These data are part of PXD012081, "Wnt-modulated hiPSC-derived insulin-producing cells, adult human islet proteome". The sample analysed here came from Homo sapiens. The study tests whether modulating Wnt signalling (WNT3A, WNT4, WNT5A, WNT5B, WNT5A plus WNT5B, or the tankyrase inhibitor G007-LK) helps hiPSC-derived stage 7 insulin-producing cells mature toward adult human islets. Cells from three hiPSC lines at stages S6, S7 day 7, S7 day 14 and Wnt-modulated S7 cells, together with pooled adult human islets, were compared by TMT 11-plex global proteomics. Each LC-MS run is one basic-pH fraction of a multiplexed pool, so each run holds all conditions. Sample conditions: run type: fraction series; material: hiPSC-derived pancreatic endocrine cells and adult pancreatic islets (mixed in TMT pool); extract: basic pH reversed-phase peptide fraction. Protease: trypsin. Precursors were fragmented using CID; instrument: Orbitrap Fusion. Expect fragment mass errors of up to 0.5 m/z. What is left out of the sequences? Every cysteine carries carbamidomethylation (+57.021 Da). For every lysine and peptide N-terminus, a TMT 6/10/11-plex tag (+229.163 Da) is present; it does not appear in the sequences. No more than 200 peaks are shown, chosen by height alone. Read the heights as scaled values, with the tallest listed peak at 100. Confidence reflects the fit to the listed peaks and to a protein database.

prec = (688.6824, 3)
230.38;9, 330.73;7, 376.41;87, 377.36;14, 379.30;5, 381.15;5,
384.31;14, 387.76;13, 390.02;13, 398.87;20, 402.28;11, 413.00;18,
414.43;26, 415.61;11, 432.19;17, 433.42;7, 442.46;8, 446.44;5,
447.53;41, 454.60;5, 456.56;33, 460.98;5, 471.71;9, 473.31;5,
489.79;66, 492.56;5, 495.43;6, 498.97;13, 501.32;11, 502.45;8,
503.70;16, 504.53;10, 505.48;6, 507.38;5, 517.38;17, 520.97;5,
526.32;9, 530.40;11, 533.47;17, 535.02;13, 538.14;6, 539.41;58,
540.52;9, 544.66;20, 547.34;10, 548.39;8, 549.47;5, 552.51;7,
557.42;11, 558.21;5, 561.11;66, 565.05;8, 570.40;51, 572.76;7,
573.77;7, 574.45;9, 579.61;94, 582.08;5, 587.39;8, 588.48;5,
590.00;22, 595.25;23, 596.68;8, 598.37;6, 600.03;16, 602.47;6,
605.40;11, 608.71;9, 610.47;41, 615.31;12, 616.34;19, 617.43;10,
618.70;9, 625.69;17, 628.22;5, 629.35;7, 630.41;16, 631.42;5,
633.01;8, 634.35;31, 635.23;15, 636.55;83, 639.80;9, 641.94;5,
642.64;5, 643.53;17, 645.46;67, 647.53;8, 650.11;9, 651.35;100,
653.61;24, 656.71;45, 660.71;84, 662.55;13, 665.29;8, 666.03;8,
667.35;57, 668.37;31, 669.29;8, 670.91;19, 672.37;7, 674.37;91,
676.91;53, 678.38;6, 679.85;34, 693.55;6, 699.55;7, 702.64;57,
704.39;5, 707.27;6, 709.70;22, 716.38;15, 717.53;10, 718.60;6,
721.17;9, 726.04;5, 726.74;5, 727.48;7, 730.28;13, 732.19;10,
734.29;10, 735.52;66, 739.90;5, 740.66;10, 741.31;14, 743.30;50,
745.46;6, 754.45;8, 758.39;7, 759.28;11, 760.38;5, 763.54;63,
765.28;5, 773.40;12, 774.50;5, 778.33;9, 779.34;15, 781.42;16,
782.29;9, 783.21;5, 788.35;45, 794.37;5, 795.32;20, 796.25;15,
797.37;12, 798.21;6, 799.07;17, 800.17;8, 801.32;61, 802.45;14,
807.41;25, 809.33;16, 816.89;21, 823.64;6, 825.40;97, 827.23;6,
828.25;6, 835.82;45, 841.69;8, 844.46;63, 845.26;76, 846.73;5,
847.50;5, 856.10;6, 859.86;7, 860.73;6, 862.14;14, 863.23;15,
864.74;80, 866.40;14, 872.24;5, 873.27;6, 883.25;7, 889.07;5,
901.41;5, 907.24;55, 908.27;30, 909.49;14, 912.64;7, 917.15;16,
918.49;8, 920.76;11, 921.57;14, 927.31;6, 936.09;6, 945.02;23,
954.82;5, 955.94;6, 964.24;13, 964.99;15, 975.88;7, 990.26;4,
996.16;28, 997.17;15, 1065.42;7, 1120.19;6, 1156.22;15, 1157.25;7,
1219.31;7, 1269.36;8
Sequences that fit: {"QDYCSICLQQYK": 0.98}
Calculated mass: 2063.0222 Da | Backbone bonds with an ion: 6 of 11 | Protein match: Vacuolar protein sorting-associated protein 8 homolog (VPS8, Q8N3P4) | Location: 1255-1266 | Measured neutral mass: 2063.025 Da
Fragment assignments:
ion	m/z
y1	376.41
y1 isotope	377.36
b2	473.31
b6-18^2+	489.79
b6^2+	498.97
y6^2+	535.02
y2	539.41
y2 isotope	540.52
b3	636.55
y3	667.35
y3 isotope	668.37
b10^2+	763.54
b11^2+	845.26
b5-17	866.40